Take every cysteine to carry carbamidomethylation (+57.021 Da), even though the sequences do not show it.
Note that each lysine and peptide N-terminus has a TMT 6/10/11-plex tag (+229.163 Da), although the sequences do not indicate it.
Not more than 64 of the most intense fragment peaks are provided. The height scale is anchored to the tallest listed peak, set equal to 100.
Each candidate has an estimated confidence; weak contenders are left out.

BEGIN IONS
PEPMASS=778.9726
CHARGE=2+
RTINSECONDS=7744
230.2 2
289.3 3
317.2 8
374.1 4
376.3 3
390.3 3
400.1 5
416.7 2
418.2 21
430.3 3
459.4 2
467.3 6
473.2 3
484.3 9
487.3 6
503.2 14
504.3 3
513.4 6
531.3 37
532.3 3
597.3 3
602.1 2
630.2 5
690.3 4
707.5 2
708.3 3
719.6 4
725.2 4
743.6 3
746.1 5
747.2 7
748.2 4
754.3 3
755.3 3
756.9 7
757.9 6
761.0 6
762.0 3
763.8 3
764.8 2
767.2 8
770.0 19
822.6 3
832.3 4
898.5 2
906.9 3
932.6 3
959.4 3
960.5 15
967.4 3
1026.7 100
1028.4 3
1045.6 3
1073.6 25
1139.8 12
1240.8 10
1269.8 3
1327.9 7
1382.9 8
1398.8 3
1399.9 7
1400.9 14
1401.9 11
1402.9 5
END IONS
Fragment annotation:
484.3	y4
597.3	y5
1026.7	y9
1139.8	y10
1240.8	y11
317.2	b1
418.2	b2
531.3	b3
832.3	b6
960.5	b7
1073.6	b8
1269.8	b10
1382.9	b11
467.3	y4-NH3
513.4	b3-H2O
289.3	a1
390.3	a2
932.6	a7
1045.6	a8
770.0	p-H2O²⁺
532.3	b3 isotope
First choice: STLPFGQLPVLR, high
PTMs: only the fixed ones; Chemical formula: C70[13C]4H122N17[15N]O18; Precursor mass error: +1.1 ppm; Intensity explained: 60%; From protein: peptidylprolyl isomerase (PAPYR_7939, A0ABQ8UD62)

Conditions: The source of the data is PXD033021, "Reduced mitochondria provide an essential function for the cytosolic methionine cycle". Derived from Paratrimastix pyriformis. Sample details: material: cells; tmt channels: differential centrifugation subcellular fractions (LOPIT). Protein digestion was performed with trypsin. The instrument was Orbitrap Fusion, and the fragmentation method was CID. Fragment m/z values are accurate only to about 0.5.